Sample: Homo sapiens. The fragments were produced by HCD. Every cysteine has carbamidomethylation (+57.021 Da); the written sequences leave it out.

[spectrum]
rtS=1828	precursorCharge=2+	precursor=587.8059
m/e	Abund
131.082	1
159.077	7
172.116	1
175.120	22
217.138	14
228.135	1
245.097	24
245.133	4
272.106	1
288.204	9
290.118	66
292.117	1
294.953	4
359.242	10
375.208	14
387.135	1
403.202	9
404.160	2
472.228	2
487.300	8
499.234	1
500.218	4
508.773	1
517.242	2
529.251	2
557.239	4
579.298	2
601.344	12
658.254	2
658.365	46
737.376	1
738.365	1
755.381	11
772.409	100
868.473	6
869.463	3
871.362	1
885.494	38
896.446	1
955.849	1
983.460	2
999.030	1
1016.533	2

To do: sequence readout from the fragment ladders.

Precursor m/z 587.8059, charge 2+, neutral mass 1173.597 Da.

y series read C-terminus first; origin at water plus a proton (19.018):
y1 175.120: +156.102 = R
y2 288.204: +113.084 = L/I
y3 359.242: +71.038 = A
y4 487.300: +128.058 = Q
y5 601.344: +114.044 = N
y6 658.365: +57.021 = G
y7 772.409: +114.044 = N
y8 885.494: +113.085 = L/I
y9 1016.533: +131.039 = M
What remains between the final y ion and the whole peptide (MH+)? 158.07 = tentatively A + S, or G + T, order unknown

b series from the N-terminal end, starting value H+ (1.007):
b2 159.077: +158.070 = tentatively A + S, or G + T, order unknown
b3 290.118: +131.041 = M
b4 403.202: +113.084 = L/I
b5 517.242: +114.040 = N

From these steps alone: <gap 158.070>MLNGNQALR. Each L may be isoleucine.

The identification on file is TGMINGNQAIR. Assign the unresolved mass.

158.070 Da is TG, whose residues add up to 158.069.
The whole peptide comes to 1173.592 Da, against 1173.597 measured.

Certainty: 0.99
Annotated peaks:
y1	175.120
y2	288.204
y3	359.242
y4	487.300
y5	601.344
y6	658.365
y7	772.409
y8	885.494
y9	1016.533
y9(2+)	508.773
b2	159.077
b3	290.118
b4	403.202
b5	517.242
y7-NH3	755.381
y8-NH3	868.473
b3-H2O	272.106
b5-H2O	499.234
b5-NH3	500.218
b6-NH3	557.239
b10-NH3	983.460
a2	131.082
a4	375.208
p-NH3(2+)	579.298
internal-MI-CO	217.138
internal-IN	228.135
internal-MI	245.133